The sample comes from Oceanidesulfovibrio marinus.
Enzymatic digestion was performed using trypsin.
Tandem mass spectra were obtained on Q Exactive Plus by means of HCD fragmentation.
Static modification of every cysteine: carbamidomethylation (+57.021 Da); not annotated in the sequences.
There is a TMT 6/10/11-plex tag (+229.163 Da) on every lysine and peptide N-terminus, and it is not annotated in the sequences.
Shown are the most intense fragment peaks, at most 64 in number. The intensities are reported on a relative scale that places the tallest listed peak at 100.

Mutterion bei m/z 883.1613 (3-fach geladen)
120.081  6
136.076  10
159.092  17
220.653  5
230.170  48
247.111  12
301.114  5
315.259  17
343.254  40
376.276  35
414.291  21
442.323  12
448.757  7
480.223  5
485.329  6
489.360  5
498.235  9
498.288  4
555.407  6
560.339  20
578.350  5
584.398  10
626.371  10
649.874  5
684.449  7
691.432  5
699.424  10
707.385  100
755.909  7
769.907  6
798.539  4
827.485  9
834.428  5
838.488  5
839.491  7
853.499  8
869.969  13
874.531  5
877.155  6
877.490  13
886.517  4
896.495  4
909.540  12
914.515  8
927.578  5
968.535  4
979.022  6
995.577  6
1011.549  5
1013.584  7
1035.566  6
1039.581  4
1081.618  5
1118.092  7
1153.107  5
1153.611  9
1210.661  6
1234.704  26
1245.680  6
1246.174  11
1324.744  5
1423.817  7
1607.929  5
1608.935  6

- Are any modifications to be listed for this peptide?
  Yes. On the peptide: oxidation on W16.

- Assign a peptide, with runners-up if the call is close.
  IAPDEGKEDPLDFALW[+15.9949]K (prob. 90%)

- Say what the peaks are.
  - imm. F, 120.081
- imm. W, 159.092
- cleaved tag, 230.170
- a1, 315.259
- b1, 343.254
- y1, 376.276
- b2, 414.291
- y2-18, 560.339
- y2, 578.350
- b4, 626.371
- b8^2+, 649.874
- y3, 691.432
- b9^2+, 707.385
- b10^2+, 755.909
- b12^2+, 869.969
- parent-18^3+, 877.155
- parent-17^3+, 877.490
- y5, 909.540
- b14^2+, 979.022
- y13^2+, 1011.549
- b15^2+, 1035.566
- y16^2+, 1153.107
- y16^2+ M+1, 1153.611
- y8, 1234.704

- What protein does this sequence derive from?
  Cysteine--tRNA ligase (cysS, A0ABX6NER0), residues 168 to 184.

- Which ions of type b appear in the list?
  b1, b2, b4, b8, b9, b10, b12, b14 and b15.

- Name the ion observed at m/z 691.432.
  Ion: y3. m/z: 691.432. Corresponds to the last 3 residues (LWK), charge 1+.

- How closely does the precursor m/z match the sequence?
  The expected m/z is 883.1577, making the error +4.0 ppm.